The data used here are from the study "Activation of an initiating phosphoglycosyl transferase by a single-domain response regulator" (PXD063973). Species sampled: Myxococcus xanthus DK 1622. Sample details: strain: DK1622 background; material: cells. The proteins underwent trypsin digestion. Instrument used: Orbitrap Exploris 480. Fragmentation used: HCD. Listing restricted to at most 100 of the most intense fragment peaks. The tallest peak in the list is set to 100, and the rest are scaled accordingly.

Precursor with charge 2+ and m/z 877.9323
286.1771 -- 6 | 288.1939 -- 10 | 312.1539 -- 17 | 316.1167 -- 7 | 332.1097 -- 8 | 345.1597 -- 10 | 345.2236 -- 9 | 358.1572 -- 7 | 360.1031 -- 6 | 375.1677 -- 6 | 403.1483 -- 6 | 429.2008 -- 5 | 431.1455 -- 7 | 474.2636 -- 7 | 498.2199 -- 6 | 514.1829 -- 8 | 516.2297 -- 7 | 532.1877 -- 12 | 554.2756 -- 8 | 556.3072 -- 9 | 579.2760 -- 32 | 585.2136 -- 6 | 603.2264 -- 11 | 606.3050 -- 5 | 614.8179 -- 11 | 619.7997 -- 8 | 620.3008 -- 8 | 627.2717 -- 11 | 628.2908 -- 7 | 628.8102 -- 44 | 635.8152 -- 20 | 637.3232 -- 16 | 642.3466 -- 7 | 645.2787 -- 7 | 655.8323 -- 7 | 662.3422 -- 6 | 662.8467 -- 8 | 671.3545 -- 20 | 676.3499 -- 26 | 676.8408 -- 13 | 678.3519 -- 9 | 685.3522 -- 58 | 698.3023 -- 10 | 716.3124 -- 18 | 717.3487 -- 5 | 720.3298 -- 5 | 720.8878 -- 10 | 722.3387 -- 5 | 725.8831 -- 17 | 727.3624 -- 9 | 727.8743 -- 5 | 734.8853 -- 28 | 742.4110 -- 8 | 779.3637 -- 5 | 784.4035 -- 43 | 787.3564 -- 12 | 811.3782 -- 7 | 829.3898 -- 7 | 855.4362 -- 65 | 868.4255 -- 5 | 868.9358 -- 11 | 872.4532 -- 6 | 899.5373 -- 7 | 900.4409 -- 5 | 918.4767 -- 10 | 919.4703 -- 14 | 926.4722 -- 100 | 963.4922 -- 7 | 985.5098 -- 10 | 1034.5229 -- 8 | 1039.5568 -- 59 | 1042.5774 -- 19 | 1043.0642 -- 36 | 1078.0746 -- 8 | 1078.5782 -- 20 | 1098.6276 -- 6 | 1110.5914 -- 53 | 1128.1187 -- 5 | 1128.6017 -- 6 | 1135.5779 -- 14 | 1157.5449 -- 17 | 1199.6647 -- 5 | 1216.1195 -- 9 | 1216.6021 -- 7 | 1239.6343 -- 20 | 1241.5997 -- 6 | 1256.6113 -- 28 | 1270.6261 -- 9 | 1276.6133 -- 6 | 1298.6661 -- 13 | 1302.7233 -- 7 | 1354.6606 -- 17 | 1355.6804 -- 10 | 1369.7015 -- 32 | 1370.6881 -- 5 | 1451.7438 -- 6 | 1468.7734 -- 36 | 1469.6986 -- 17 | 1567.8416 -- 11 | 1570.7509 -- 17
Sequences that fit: {"IATDDEALAAFYEVAR": "99%"}
Modifications: none | Precursor mass error: -1.3 ppm | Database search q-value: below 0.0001 | Order not fixed by the main ion series: I1-A2, V14-R16
Marked peaks:
  345.2236 y3
  474.2636 y4
  637.3232 y5
  784.4035 y6
  855.4362 y7
  926.4722 y8
  1039.5568 y9
  1110.5914 y10
  1239.6343 y11
  1354.6606 y12
  1469.6986 y13
  1570.7509 y14
  286.1771 b3
  516.2297 b5
  645.2787 b6
  716.3124 b7
  829.3898 b8
  900.4409 b9
  620.3008 y5-17
  498.2199 b5-18
  627.2717 b6-18
  698.3023 b7-18
  811.3782 b8-18
  868.9358 parent-18^2
  332.1097 internal TDD
  360.1031 internal DDE
  403.1483 internal ATDD
  429.2008 internal DEAL
Further peaks fit a co-eluting peptide: VKEAQSVNEGDVLVVLG (2+), giving y3 288.1939, b5 556.3072, b7 742.4110, b11 1157.5449, b12 1256.6113, b13 1369.7015, b15 1567.8416